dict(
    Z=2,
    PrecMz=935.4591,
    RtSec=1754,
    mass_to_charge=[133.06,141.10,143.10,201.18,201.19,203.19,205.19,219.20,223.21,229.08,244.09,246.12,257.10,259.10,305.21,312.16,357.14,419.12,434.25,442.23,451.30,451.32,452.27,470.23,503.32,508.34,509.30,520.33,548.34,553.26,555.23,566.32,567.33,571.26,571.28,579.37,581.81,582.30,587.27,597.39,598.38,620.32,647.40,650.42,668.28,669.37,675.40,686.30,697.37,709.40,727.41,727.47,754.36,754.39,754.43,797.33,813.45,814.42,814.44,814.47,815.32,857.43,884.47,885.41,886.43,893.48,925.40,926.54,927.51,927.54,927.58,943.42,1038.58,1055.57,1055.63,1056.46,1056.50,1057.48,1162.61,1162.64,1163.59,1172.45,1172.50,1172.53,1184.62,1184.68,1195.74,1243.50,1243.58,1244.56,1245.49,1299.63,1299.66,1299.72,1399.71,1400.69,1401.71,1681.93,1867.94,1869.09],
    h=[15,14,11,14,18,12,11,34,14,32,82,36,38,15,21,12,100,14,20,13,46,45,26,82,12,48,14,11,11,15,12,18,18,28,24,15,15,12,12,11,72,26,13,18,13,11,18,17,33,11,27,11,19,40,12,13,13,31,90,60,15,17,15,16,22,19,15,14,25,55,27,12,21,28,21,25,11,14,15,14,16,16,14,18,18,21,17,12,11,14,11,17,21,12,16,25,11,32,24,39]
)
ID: [+42.0106]-ADQLTDEQISEFK[+304.2054]
Confidence: 0.99
Mods: acetylation on the N-terminus and an iTRAQ 8-plex tag on K13 | Formula: C74[13C]7H128N19[15N]O30 | Precursor error: -14.6 ppm | Cleavages seen: 9 of 12 | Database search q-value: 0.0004 | Measured neutral mass: 1868.904 Da | Residues the ladder does not order: A1-D2, E7-Q8, S10-E11
Identified fragments: 357.14 b3, 470.23 b4, 598.38 y2, 814.47 y4, 927.54 y5, 451.32 y1, 229.08 b2, 571.26 b5, 1038.58 y6-NH3, 1299.66 y8, 686.30 b6, 925.40 b8-H2O, 553.26 b5-H2O, 797.33 b7-H2O, 442.23 a4, 668.28 b6-H2O, 1056.50 b9

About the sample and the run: The specimen is from Arachis hypogaea. Conditions of this sample: run type: fraction series; material: shell; extract: high-pH reversed-phase peptide fraction; itraq channels: mixed treatment conditions. The protease here was trypsin. Mass spectrometer: TripleTOF 5600.